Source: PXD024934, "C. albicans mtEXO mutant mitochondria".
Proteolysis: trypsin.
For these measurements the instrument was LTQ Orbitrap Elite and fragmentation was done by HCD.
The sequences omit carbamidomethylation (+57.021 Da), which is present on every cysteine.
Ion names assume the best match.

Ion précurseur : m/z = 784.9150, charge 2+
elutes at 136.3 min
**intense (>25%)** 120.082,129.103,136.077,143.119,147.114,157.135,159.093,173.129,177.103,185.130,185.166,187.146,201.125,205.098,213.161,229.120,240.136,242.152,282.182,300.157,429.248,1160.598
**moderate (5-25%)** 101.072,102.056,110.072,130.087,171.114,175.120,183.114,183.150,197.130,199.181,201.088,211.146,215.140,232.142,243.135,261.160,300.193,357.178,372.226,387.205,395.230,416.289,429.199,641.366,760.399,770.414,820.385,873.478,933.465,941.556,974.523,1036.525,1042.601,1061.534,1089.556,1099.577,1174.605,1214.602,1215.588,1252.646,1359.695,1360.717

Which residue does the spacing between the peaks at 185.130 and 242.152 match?
A residue mass of 57.021, that of glycine (G), matches the observed gap of 57.022.

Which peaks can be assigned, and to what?
y1 +K (147.114); y3 +TF (395.230); y5 +FV (641.366); y6 +E (770.414); y9 +SEI (1099.577); y10 +D (1214.602); b2 +LA (185.130); b3 +G (242.152); b11 (1174.605); y1-H2O (129.103); y1-NH3 (130.087); a2 (157.135); int. AGLD (357.178); Imm-E (102.056); Imm-F (120.082)

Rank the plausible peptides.
  LAGLDSEIEFVTFK [secure]

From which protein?
Spermine transporter (TPO3, A0A1D8PEG8), residues 115 to 128.

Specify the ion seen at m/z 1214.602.
The ion y10 accounts for m/z 1214.602: the last 10 residues (DSEIEFVTFK), charge 1+.

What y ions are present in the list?
y1, y3, y5, y6, y9 and y10.